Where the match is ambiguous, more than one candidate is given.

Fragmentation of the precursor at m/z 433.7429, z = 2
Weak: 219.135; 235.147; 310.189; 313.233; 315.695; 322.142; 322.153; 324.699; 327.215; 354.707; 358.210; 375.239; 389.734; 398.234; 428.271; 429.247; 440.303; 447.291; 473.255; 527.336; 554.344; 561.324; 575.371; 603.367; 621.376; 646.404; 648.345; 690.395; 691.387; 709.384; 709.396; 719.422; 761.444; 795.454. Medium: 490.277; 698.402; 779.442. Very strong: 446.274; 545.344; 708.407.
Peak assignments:
| m/z | ion |
|---|---|
| 219.14 | y2 |
| 322.14 | b3 |
| 327.22 | int. VAR |
| 354.71 | y6(2+) |
| 358.21 | y3-NH3 |
| 375.24 | y3 |
| 429.25 | y4-NH3 |
| 440.30 | int. VARL |
| 446.27 | y4 |
| 490.28 | int. YVAR |
| 527.34 | y5-H2O |
| 545.34 | y5 |
| 648.35 | b6 |
| 690.40 | y6-H2O |
| 691.39 | y6-NH3 |
| 708.41 | y6 |
| 779.44 | y7 |
Leading candidate: SAYVARLS
ID confidence: very high, 99%
Bond coverage: 6 of 7

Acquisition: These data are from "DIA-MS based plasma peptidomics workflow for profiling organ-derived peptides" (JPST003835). Sample organism: Mus musculus. Recorded for this sample: material: liver; extract: endogenous peptide extract. Undigested sample; no protease applied. The measurements were made on timsTOF HT.